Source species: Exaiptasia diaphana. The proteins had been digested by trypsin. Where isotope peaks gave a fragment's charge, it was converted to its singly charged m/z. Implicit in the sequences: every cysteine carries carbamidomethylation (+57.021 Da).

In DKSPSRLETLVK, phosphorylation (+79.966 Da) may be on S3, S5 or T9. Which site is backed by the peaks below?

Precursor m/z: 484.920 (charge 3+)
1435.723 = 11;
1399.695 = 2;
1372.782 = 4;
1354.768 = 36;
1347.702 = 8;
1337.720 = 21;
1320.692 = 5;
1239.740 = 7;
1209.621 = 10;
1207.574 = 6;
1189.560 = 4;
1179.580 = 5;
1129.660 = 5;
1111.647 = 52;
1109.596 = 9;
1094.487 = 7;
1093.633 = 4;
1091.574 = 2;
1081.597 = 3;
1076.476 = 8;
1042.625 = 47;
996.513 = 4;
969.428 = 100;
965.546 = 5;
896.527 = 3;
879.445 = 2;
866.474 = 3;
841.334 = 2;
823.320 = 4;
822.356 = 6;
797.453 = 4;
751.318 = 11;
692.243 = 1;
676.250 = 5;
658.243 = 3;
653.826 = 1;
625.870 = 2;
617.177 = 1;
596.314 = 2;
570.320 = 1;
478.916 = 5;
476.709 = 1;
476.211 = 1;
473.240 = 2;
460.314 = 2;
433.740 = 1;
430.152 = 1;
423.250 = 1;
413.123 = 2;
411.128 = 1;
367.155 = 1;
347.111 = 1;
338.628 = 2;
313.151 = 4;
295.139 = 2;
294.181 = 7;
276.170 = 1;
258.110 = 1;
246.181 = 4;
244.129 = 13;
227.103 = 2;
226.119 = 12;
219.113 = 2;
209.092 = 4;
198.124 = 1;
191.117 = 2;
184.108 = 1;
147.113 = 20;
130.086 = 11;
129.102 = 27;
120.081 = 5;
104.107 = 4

S3 is the site: DKS[Phospho]PSRLETLVK. Evidence: b3 at 411.128 and y9 at 1042.625. Fits S3. Does not fit S5. The observation of y4 at 460.314, b6 at 751.318 and y9 at 1042.625 is consistent with S3 and inconsistent with T9.

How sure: high, 99%
Marked peaks:
mz,ion
129.102,y1-H2O
130.086,y1-NH3
147.113,y1
226.119,b2-H2O
227.103,b2-NH3
244.129,b2
246.181,y2
313.151,b3-H3PO4
367.155,b6-H2O 2+
411.128,b3
460.314,y4
478.916,p-H2O 3+
596.314,y10-H2O 2+
653.826,b11 2+
751.318,b6
996.513,b9-H3PO4
1042.625,y9
1076.476,b9-H2O
1094.487,b9
1109.596,b10-H3PO4
1111.647,y10-H3PO4
1179.580,a10
1189.560,b10-H2O
1207.574,b10
1209.621,y10
1239.740,y11-H3PO4
1320.692,y11-NH3
1337.720,y11